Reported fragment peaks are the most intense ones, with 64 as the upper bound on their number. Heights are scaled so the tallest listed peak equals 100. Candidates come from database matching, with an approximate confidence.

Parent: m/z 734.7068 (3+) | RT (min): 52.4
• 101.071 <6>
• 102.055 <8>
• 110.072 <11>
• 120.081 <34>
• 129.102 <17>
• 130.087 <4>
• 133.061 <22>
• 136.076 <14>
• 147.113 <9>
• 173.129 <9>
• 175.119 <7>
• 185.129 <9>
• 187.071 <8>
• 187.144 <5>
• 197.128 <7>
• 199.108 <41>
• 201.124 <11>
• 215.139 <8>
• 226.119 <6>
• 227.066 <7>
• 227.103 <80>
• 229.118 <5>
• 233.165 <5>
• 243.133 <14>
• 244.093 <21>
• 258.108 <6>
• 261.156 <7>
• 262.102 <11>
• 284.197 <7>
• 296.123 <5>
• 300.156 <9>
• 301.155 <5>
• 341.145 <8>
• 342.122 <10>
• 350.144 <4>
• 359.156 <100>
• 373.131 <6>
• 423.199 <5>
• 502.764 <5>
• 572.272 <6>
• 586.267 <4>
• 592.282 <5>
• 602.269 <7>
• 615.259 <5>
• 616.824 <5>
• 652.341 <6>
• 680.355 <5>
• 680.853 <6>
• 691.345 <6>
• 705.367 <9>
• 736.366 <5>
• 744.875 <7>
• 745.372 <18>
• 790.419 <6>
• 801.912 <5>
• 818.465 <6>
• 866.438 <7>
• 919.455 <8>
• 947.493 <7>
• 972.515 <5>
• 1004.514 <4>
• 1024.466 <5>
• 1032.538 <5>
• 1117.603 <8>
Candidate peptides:
1. KNPHDIIEGINAGEIEIPEN | very strong, 99%
Formula: C95H152N26O34
Calculated monoisotopic mass: 2201.0964 Da
Error: +1.0 ppm
Bond coverage: 10 of 19
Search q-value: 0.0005
Protein match: Large ribosomal subunit protein uL11A (RPL12A, P0CX53)
Species: Saccharomyces cerevisiae
Peptide ends: one end was not made by the enzyme
Residues the ladder does not order: K1-D5, I7-E8, N11-G13, I15-I17
Interpreted peaks: y1 = 133.061, y2 = 262.102, y3 = 359.156, b5 = 592.282, b6 = 705.367, b8 = 947.493, b9 = 1004.514, b9++ = 502.764, b10 = 1117.603, b13++ = 680.355, b14++ = 744.875, y2-H2O = 244.093, y3-H2O = 341.145, b2-NH3 = 226.119, b14-NH3++ = 736.366, int AGE = 258.108, int IEG = 300.156, int PHD = 350.144, E immonium = 102.055, H immonium = 110.072, b13++ M+1 = 680.853

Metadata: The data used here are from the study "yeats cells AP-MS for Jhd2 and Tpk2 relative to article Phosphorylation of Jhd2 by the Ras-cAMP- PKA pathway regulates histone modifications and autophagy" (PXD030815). The sample originates from Saccharomyces cerevisiae. Recorded for this sample: material: affinity-purified protein complexes from cell lysate; medium: YPD rich medium; time: grown to OD600 1.0; extract: anti-FLAG or IgG bead affinity purification, on-bead trypsin digest. Cleavage enzyme: trypsin. Run on Q Exactive HF, fragmented with HCD.